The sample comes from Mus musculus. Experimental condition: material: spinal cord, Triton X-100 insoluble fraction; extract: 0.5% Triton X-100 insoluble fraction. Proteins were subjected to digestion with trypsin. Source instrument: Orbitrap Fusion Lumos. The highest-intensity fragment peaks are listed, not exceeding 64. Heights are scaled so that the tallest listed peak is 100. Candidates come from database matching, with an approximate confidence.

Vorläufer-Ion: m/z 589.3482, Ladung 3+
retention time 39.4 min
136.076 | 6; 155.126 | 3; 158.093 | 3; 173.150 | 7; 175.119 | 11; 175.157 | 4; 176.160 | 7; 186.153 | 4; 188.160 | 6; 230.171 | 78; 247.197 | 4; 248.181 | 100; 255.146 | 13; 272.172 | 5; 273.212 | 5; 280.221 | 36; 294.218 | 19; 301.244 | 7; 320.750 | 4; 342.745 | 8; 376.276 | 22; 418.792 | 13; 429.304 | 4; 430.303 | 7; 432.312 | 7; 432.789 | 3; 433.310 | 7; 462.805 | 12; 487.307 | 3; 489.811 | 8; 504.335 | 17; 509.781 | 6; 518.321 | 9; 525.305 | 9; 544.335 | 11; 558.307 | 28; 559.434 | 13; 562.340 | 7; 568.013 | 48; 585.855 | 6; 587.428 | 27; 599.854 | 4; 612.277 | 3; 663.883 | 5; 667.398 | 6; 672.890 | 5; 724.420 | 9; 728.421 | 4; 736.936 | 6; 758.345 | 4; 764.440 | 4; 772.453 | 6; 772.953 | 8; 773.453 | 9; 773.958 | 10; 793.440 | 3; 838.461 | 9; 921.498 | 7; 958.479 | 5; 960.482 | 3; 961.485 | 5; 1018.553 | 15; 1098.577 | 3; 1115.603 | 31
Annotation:
376.276 → y1
504.335 → y2
667.398 → y3
724.420 → y4
838.461 → y5
587.428 → b1
294.218 → b1 2+
342.745 → b2 2+
487.307 → y2-NH3
921.498 → y6-CH4SO
1018.553 → y7-CH4SO
1115.603 → y8-CH4SO
559.434 → a1
568.013 → precursor-CH4SO 3+
136.076 → imm Y
230.171 → tag ion
Match: [TMT6plex]-K[TMT6plex]PPM[Oxidation]NGYQK[TMT6plex]
Estimated confidence: very strong
PTMs: a TMT 6/10/11-plex tag on the N-terminus, a TMT 6/10/11-plex tag on K1, oxidation on M4 and a TMT 6/10/11-plex tag on K9 | Chemical formula: C71[13C]12H135N16[15N]3O20S | Theoretical neutral mass: 1765.0165 Da | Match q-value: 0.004 | Protein: Nucleolar transcription factor 1 (Ubtf, P25976) | Species: Mus musculus | Neutral mass: 1765.023 Da